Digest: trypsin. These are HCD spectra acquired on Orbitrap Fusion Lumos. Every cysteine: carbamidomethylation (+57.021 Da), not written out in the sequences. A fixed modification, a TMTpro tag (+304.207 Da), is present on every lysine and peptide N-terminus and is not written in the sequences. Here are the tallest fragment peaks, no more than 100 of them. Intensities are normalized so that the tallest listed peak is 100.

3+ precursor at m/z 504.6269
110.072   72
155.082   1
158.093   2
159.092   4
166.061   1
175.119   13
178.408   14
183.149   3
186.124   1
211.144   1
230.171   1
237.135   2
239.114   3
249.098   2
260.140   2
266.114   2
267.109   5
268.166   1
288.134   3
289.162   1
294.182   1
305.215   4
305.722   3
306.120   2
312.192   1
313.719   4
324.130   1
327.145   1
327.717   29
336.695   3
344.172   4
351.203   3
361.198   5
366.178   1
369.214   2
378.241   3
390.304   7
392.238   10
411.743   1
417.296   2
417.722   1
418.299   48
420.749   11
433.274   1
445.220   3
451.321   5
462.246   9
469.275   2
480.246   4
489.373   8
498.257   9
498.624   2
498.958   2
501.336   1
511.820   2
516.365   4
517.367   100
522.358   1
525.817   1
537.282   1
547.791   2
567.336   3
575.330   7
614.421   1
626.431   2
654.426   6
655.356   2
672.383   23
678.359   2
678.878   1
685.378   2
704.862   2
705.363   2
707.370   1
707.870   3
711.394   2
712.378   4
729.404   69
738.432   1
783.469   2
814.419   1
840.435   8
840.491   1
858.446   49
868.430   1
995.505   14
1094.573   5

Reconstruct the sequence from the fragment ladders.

The precursor ion (m/z 504.6269, charge 3+) has a neutral mass of 1510.859 Da.

y series read C-terminus first; origin at water plus a proton (19.018):
y1 175.119: +156.101 = R
y2 361.198: +186.079 = W
y3 462.246: +101.048 = T
y4 575.330: +113.084 = L/I
y5 672.383: +97.053 = P
y6 729.404: +57.021 = G
y7 858.446: +129.042 = E
y8 995.505: +137.059 = H
y9 1094.573: +99.068 = V
Step from the last y ion to MH+: 417.29 = L/I with the terminal +304.21

Beginning at a proton (1.007), read the b ions from the N-terminus:
b1 418.299: +417.292 = L/I with the terminal +304.21
b2 517.367: +99.068 = V
b3 654.426: +137.059 = H
b4 783.469: +129.043 = E
b5 840.491: +57.022 = G

So the match is LVHEGPLTWR, and its mass works out to 1510.858 Da. These steps cannot tell L from I.

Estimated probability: 99%
Fragment assignments:
517.367  b(2)
110.072  imm H
729.404  y(6)
858.446  y(7)
418.299  b(1)
327.717  b(3)^2
672.383  y(5)
995.505  y(8)
175.119  y(1)
420.749  b(5)^2
392.238  b(4)^2
498.257  y(8)^2
462.246  y(3)
489.373  a(2)
840.435  y(7)-18
390.304  a(1)
575.330  y(4)
654.426  b(3)
1094.573  y(9)
267.109  int HE
361.198  y(2)
712.378  y(6)-17
305.215  tag ion
344.172  y(2)-17
159.092  imm W
288.134  int TW
445.220  y(3)-17
336.695  y(5)^2
239.114  int HE-28
183.149  int PL-28
567.336  b(8)-18^2
249.098  int HE-18
469.275  b(6)^2
711.394  y(6)-18
498.958  prec-18^3 13C
158.093  y(1)-17
237.135  int VH
306.120  int HEG-18
626.431  a(3)
655.356  y(5)-17
260.140  int TW-28
547.791  y(9)^2
783.469  b(4)
369.214  int GPLT
498.624  prec-18^3
312.192  int PLT
268.166  int GPL
294.182  int PLT-18
525.817  b(7)^2
211.144  int PL
840.491  b(5)
411.743  b(5)-18^2
155.082  int GP
324.130  int HEG
366.178  int VHE